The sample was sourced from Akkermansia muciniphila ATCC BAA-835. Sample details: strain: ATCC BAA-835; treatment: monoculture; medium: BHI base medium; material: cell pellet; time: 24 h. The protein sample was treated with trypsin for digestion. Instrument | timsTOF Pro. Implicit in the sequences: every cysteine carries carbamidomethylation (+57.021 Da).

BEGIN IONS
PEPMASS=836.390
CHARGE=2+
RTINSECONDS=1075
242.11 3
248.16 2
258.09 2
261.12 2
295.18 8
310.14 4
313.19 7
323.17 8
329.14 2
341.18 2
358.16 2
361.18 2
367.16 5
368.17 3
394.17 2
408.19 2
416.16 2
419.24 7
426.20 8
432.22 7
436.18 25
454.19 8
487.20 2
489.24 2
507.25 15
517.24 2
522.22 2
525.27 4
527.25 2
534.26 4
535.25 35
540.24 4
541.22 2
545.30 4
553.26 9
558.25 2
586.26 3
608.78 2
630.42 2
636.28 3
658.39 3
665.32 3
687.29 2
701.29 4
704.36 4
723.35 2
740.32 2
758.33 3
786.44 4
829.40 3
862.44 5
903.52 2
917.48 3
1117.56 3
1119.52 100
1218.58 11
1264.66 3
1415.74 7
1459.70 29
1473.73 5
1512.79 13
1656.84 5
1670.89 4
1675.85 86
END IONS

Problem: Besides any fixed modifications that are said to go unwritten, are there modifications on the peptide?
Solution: Yes, the peptide has cyclisation to pyroglutamate on the N-terminus.

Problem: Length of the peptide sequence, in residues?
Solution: Peptide length = 16 residues.

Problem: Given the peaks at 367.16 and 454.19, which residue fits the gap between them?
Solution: Taking the difference yields 87.03, in agreement with serine (S), residue mass 87.03.

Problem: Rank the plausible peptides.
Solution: (-17.03)-QTPGSVPCGTAVDFPR
Conf.: almost certain

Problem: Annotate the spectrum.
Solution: 1119.52: y10; 535.25: b6-H2O; 1459.70: y14; 436.18: b5-H2O; 1218.58: y11; 553.26: b6; 426.20: a5; 454.19: b5; 419.24: y3; 367.16: b4; 862.44: y8; 534.26: y4; 525.27: a6; 310.14: b3; 242.11: PGS internal; 586.26: PCGTAV internal; 487.20: PCGTA internal; 416.16: PCGT internal; 258.09: PC internal; 517.24: y4-NH3